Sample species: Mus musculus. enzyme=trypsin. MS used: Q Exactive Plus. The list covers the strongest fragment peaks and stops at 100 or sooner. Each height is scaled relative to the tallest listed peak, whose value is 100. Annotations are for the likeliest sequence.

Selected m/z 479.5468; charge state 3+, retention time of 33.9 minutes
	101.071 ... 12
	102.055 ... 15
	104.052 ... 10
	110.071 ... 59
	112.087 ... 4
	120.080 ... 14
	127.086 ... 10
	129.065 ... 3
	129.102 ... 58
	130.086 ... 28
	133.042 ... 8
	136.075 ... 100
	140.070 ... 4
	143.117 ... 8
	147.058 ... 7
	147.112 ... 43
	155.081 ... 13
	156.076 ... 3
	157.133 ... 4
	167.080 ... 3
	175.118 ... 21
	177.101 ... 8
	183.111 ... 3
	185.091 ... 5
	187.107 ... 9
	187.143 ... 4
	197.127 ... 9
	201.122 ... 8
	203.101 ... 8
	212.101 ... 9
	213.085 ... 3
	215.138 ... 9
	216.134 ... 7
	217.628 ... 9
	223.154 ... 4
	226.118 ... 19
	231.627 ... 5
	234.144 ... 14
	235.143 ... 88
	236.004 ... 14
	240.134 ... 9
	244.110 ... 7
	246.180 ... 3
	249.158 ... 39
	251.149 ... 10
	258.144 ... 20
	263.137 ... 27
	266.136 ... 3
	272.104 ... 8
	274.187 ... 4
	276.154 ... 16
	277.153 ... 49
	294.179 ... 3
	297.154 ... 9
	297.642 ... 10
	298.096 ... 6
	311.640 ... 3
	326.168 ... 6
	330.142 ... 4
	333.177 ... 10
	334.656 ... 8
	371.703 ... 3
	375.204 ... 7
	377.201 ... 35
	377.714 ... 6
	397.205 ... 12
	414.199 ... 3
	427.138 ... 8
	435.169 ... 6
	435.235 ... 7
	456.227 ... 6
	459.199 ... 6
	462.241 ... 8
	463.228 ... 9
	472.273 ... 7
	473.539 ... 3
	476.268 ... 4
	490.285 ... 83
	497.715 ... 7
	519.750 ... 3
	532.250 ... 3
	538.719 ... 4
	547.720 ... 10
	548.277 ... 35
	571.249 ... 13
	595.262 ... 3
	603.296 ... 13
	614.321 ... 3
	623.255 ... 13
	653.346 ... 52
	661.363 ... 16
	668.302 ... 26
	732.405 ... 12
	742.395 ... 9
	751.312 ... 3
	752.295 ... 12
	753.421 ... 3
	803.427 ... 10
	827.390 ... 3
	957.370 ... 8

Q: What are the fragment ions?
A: 147.112 y1, 234.144 y2, 397.205 y3, 571.249 y4, 668.302 y5, 334.656 y5 2+, 957.370 y7, 547.720 y8 2+, 129.102 y1-H2O, 130.086 y1-NH3, 216.134 y2-H2O, 538.719 y8-H2O 2+, 595.262 y9-H2O 2+, 212.101 b2-H2O, 213.085 b2-NH3, 326.168 b3-NH3, 462.241 b4-H2O, 463.228 b4-NH3, 231.627 b4-H2O 2+, 623.255 b5-NH3, 311.640 b5-H2O 2+, 751.312 b6-H2O, 752.295 b6-NH3, 101.071 a1, 473.539 precursor-H2O 3+, 427.138 internal HC(cam)E, 435.169 internal PC(pam)Y, 102.055 imm(E), 110.071 imm(H), 133.042 imm(C(cam)), 136.075 imm(Y)

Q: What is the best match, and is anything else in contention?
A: QTIHC(cam)EPC(pam)YSK (prob. 90%)